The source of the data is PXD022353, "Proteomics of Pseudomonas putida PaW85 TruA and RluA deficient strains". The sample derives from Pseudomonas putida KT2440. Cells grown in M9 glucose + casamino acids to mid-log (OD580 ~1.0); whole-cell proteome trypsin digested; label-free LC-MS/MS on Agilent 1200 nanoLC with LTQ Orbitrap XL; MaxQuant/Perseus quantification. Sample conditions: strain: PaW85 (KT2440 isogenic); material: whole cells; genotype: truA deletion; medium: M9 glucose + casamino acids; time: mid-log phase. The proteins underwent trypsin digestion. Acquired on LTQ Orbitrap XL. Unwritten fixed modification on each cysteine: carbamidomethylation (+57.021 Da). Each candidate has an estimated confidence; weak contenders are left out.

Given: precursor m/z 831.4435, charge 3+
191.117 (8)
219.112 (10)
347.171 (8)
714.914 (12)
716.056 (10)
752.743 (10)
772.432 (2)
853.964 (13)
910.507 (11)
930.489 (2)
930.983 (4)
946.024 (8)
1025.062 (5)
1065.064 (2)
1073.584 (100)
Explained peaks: 714.914 = y14^2; 772.432 = y15^2; 853.964 = y16^2; 910.507 = y17^2; 946.024 = y18^2; 1025.062 = y20^2; 1073.584 = y21^2; 716.056 = y21^3; 219.112 = b2; 347.171 = b3; 1065.064 = y21-NH3^2; 191.117 = a2
Call: FAQPGTALYDLGASLGAVTQSLRR
Confidence: good, 90%
Also possible: none
Elemental formula: C110H178N32O34 | Precursor error: -3.9 ppm | Explained intensity: 92% | Bonds covered: 8 of 23 | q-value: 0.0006 | Species: Pseudomonas putida | Residues the ladder does not order: F1-A2, G5-T6, L11-R24